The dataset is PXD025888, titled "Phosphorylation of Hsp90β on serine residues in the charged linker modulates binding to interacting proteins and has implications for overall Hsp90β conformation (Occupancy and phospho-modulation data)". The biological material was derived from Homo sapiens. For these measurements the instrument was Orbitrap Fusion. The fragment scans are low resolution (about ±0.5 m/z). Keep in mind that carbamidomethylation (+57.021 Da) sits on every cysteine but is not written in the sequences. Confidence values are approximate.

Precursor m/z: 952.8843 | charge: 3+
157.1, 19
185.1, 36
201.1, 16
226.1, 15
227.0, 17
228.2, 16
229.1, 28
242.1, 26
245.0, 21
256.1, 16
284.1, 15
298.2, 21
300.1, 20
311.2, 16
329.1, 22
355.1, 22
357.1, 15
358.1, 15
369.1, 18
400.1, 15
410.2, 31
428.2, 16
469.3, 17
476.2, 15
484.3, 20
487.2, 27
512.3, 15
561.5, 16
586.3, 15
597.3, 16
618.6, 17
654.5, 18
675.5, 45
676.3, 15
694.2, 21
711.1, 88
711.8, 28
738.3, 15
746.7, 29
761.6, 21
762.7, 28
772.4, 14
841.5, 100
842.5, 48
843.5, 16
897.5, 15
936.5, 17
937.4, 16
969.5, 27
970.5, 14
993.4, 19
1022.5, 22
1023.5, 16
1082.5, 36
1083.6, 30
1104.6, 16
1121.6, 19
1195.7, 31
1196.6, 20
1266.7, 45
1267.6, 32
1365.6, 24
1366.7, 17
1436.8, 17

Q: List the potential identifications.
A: ALGSVGPVDLLVNNAAVALLQPFLEVTK[Label:13C(6)15N(2)]
Assignment confidence: confident, 99%

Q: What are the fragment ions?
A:
157.1,a2
185.1,b2
242.1,b3
256.1,y2
311.2,b4-H2O
329.1,b4
355.1,y3
410.2,b5-H2O
428.2,b5
484.3,y4
597.3,y5
675.5,b14++
711.1,b15++
746.7,b16++
841.5,y7
842.5,y7 isotope
969.5,y8
970.5,y8 isotope
1022.5,b11
1023.5,b11 isotope
1082.5,y9
1083.6,y9 isotope
1121.6,b12
1195.7,y10
1196.6,y10 isotope
1266.7,y11
1267.6,y11 isotope
1365.6,y12
1366.7,y12 isotope
1436.8,y13